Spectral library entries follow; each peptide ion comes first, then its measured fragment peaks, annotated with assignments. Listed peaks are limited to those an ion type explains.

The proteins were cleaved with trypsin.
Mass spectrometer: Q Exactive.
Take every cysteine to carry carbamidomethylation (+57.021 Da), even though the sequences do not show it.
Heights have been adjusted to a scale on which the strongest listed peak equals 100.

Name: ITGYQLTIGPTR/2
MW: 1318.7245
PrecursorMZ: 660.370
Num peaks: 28
136.076 95 imm(Y)
175.119 28 y1
187.144 62 a2
193.097 34 GY-CO internal
197.128 26 b2-H2O
215.139 52 b2
221.092 12 GY internal
254.150 46 b3-H2O
272.160 12 b3
292.129 21 YQ internal
322.139 14 TGY internal
349.151 16 GYQ internal
356.193 16 y3-NH3
373.219 17 y3
413.213 37 y4-NH3
430.241 80 y4
450.198 14 TGYQ internal
526.303 9 y5-NH3
543.325 40 y5
644.373 96 y6
757.457 96 y7
867.509 11 y8-H2O
868.490 25 y8-NH3
885.515 71 y8
930.490 10 b9-NH3
1048.582 16 y9
1105.600 100 y10
1206.649 30 y11
Estimated confidence: confident

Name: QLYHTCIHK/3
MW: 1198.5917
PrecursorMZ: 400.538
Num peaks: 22
129.102 100 y1-H2O
130.086 46 y1-NH3
136.076 67 imm(Y)
147.113 38 y1
214.155 6 a2
224.139 18 b2-H2O
262.634 5 b4-H2O(2+)
266.161 21 y2-H2O
284.173 22 y2
387.203 9 b3-H2O
389.194 12 y6-H2O(2+)
397.253 5 y3
398.200 13 y6(2+)
411.183 5 CIH internal
512.228 13 HTCI internal
524.262 4 b4-H2O
525.242 4 b4-NH3
557.285 7 y4
626.293 4 b5-NH3
640.326 5 y5-H2O
658.335 19 y5
786.327 4 b6-NH3
Estimated confidence: confident

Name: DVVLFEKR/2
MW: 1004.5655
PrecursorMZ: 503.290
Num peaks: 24
120.081 13 imm(F)
158.092 10 y1-NH3
175.119 40 y1
185.165 11 VL-CO internal
187.108 100 a2
213.160 7 VL internal
215.102 52 b2
233.164 5 LF-CO internal
240.134 9 EK-H2O internal
258.145 1 EK internal
261.160 2 LF internal
286.188 7 y2-NH3
290.166 2 y4(2+)
303.213 33 y2
314.170 12 b3
346.708 6 y5(2+)
415.230 4 y3-NH3
432.256 10 y3
562.300 5 y4-NH3
579.325 43 y4
675.386 4 y5-NH3
692.410 47 y5
774.458 1 y6-NH3
791.477 28 y6
Estimated confidence: confident

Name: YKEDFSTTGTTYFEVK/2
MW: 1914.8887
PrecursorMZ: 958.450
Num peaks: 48
120.081 19 imm(F)
129.102 100 y1-H2O
130.086 10 y1-NH3
136.076 25 imm(Y)
147.113 16 y1
228.171 3 y2-H2O
235.108 2 FS internal
240.134 5 KE-H2O internal
245.076 4 ED internal
246.181 17 y2
258.145 2 KE internal
265.118 3 TY internal
275.139 7 b2-NH3
277.118 8 FE internal
283.144 3 YF-CO internal
292.165 18 b2
311.139 3 YF internal
355.164 2 KED-H2O internal
357.213 9 y3-H2O
373.171 4 KED internal
375.226 5 y3
376.187 2 FEV internal
392.146 3 EDF internal
403.197 3 b3-H2O
412.184 3 TYF internal
421.209 12 b3
440.181 5 YFE internal
506.222 2 b9-H2O(2+)
518.225 2 b4-H2O
520.240 3 KEDF internal
522.293 13 y4
536.235 7 b4
541.228 2 TYFE internal
607.272 3 b11-H2O(2+)
655.308 3 a5
683.302 3 b5
685.355 8 y5
786.406 5 y6
887.455 2 y7
944.469 8 y8
1045.521 7 y9
1146.569 6 y10
1213.532 3 b11-H2O
1233.603 8 y11
1380.664 4 y12
1495.701 4 y13
1606.729 3 y14-H2O
1624.739 5 y14
Estimated confidence: confident

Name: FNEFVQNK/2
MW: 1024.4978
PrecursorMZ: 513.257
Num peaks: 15
120.081 100 imm(F)
129.102 42 y1-H2O
130.086 9 y1-NH3
147.113 14 y1
244.129 4 y2-NH3
245.093 8 b2-NH3
261.156 13 y2
262.120 10 b2
371.204 9 y3-H2O
372.187 14 y3-NH3
374.135 6 b3-NH3
389.214 6 y3
391.161 9 b3
488.283 9 y4
635.352 5 y5
Estimated confidence: confident

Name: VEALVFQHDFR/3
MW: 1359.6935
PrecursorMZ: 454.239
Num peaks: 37
120.081 59 imm(F)
157.134 39 AL-CO internal
158.092 6 y1-NH3
173.092 12 EA-CO internal
175.119 32 y1
183.077 7 EA-H2O internal
185.129 36 AL internal
185.165 15 LV-CO internal
201.087 26 EA internal
201.123 58 a2
213.160 6 LV internal
229.118 26 b2
253.093 14 HD internal
276.134 5 FQ internal
284.197 8 ALV internal
287.640 7 y4(2+)
296.160 4 EAL-H2O internal
300.154 5 b3
305.158 4 y2-NH3
314.171 8 EAL internal
322.187 100 y2
342.664 6 y5-H2O(2+)
343.157 8 y5-NH3(2+)
413.193 4 FQH internal
425.203 8 y6(2+)
437.215 11 y3
474.738 3 y7(2+)
528.217 7 FQHD internal
557.247 6 y4-NH3
574.273 26 y4
684.316 4 y5-H2O
685.305 9 y5-NH3
702.331 22 y5
832.372 3 y6-NH3
849.400 53 y6
948.468 24 y7
1061.555 4 y8
Estimated confidence: confident